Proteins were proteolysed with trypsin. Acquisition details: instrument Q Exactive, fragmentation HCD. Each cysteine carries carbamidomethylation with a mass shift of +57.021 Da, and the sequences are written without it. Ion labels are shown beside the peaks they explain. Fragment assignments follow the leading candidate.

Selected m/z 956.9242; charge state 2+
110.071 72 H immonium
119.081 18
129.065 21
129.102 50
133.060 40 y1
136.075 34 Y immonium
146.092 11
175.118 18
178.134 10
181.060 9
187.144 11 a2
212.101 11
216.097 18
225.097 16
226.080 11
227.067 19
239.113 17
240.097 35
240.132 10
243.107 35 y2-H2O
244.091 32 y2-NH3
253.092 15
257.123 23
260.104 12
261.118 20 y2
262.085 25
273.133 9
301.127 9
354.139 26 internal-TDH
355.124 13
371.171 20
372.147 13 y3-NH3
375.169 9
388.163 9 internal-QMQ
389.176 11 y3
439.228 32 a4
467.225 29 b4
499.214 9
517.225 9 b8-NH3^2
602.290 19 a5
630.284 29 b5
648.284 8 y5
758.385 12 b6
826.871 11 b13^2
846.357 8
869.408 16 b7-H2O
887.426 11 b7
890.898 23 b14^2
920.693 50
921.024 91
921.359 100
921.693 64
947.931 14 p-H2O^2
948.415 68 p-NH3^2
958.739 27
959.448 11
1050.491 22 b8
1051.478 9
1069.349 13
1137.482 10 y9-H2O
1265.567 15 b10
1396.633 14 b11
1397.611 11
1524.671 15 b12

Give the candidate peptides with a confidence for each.
ITDHYKEYSQMQQQN 0.99

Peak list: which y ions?
y1, y2, y3 and y5.

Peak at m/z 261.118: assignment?
Peak at m/z 261.118, assigned y2: the last 2 residues (QN), charge 1+.

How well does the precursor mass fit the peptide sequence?
Calculation gives m/z 956.9283, hence an error of -4.3 ppm.